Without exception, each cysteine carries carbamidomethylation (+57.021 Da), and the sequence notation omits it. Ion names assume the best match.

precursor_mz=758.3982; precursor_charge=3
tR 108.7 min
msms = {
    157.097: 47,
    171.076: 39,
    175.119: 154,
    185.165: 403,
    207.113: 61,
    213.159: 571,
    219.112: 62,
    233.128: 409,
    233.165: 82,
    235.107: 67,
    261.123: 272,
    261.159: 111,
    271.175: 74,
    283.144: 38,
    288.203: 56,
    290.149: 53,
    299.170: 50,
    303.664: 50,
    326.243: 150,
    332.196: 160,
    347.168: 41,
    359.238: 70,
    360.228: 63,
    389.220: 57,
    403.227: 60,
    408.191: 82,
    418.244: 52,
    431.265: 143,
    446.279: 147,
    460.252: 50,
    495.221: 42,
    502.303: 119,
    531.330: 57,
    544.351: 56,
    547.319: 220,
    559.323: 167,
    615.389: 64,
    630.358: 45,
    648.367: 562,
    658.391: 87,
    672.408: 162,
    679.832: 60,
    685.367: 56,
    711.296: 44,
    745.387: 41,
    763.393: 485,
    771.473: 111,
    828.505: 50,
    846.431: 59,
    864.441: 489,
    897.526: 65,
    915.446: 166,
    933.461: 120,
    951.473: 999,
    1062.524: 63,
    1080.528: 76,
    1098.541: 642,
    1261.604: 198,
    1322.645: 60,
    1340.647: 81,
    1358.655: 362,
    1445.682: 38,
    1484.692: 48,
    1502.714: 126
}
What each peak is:
* 175.12 = y1 +R
* 288.20 = y2 +L
* 359.24 = y3 +A
* 547.32 = y5 +TS
* 648.37 = y6 +T
* 763.39 = y7 +D
* 864.44 = y8 +T
* 951.47 = y9 +S
* 1098.54 = y10 +F
* 1261.60 = y11 +Y
* 1358.66 = y12 +P
* 679.83 = y12++
* 1445.68 = y13 +S
* 1502.71 = y14 +G
* 213.16 = b2 +IV
* 326.24 = b3 +I
* 544.35 = b5 +FA
* 615.39 = b6 +A
* 672.41 = b7 +G
* 771.47 = b8 +V
* 271.18 = y2-NH3
* 630.36 = y6-H2O
* 745.39 = y7-H2O
* 846.43 = y8-H2O
* 933.46 = y9-H2O
* 1080.53 = y10-H2O
* 1340.65 = y12-H2O
* 1484.69 = y14-H2O
* 897.53 = b10-H2O
* 185.17 = a2
* 157.10 = int(GV)
* 207.11 = int(FS-CO)
* 219.11 = int(FA)
* 233.13 = int(PY-CO)
* 233.17 = int(IF-CO)
* 235.11 = int(FS)
* 261.12 = int(PY)
* 261.16 = int(IF)
* 290.15 = int(FAA)
* 299.17 = int(AAGV)
* 332.20 = int(IFA)
* 347.17 = int(FAAG)
* 360.23 = int(VIF)
* 408.19 = int(PYF)
* 431.27 = int(VIFA)
* 495.22 = int(SPYF)
* 711.30 = int(PYFSTD)
Best candidate: IVIFAAGVGSPYFSTDTTSALR, 0.99
Formula: C104H161N25O32
Theoretical neutral mass: 2272.1739 Da
Error: -0.5 ppm
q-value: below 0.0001
Precursor neutral mass: 2272.173 Da
Order not fixed by the main ion series: I1-V2, F4-A5, T18-S19

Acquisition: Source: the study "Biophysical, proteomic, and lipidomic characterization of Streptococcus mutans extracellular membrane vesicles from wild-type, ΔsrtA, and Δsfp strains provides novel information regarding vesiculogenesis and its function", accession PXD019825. Biological source: Streptococcus mutans serotype C. Protease for the digest: trypsin. The experiment used Q Exactive HF as its mass spectrometer.